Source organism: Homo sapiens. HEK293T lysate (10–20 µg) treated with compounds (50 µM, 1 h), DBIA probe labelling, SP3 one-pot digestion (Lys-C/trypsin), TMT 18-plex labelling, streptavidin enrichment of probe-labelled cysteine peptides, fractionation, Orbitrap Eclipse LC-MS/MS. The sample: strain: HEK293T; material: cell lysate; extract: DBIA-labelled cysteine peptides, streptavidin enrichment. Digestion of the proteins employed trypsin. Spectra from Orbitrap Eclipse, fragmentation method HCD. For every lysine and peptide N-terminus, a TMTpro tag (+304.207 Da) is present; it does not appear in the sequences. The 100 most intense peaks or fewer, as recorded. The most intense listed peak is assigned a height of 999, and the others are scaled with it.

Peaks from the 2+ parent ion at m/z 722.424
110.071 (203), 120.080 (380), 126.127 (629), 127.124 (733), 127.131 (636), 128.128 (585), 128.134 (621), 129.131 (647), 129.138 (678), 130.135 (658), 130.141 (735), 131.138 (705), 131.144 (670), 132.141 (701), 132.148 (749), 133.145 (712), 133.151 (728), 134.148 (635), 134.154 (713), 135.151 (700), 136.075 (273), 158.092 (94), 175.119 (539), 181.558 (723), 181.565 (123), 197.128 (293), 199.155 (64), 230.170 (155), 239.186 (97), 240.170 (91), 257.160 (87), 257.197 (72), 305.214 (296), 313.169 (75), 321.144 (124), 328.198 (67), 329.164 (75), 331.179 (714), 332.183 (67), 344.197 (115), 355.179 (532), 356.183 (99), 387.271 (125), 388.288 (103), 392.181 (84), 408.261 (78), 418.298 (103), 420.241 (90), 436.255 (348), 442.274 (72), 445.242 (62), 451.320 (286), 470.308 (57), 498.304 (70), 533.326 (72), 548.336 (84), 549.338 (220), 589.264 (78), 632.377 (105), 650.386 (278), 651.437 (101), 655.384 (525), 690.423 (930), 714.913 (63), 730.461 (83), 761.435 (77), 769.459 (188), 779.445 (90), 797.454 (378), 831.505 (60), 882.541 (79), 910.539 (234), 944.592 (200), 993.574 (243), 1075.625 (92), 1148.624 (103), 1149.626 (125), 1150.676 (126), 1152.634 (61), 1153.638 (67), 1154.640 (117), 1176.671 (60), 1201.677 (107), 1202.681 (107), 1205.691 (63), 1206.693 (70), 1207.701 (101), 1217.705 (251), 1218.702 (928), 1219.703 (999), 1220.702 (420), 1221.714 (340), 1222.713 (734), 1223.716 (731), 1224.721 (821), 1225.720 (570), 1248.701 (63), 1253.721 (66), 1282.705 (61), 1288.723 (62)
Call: MLTFLM[Oxidation]LVR [99%]
Molecular formula: C60[13C]7H115N13[15N]2O15S2
Calculated mass: 1442.8314 Da
Explained intensity: 57%
Bond coverage: 7 of 8
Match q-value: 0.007
Source protein: Cullin-associated NEDD8-dissociated protein 1 (CAND1, Q86VP6)
What each peak is: 175.119 [y1] | 387.271 [y3] | 436.255 [b1] | 549.338 [b2] | 650.386 [b3] | 797.454 [b4] | 910.539 [b5] | 158.092 [y1-NH3] | 257.160 [y2-NH3] | 470.308 [y4-CH4SO] | 730.461 [y6-CH4SO] | 831.505 [y7-CH4SO] | 944.592 [y8-CH4SO] | 632.377 [b3-H2O] | 779.445 [b4-H2O] | 993.574 [b6-CH4SO] | 408.261 [a1] | 769.459 [a4] | 882.541 [a5] | 690.423 [precursor-CH4SO++] | 120.080 [Imm-F] | 305.214 [tag ion] | 126.127 [reporter] | 127.124 [reporter] | 127.131 [reporter] | 128.128 [reporter] | 128.134 [reporter] | 129.131 [reporter] | 129.138 [reporter] | 130.135 [reporter] | 130.141 [reporter] | 131.138 [reporter] | 131.144 [reporter] | 132.141 [reporter] | 132.148 [reporter] | 133.145 [reporter] | 133.151 [reporter] | 134.148 [reporter] | 134.154 [reporter] | 135.151 [reporter]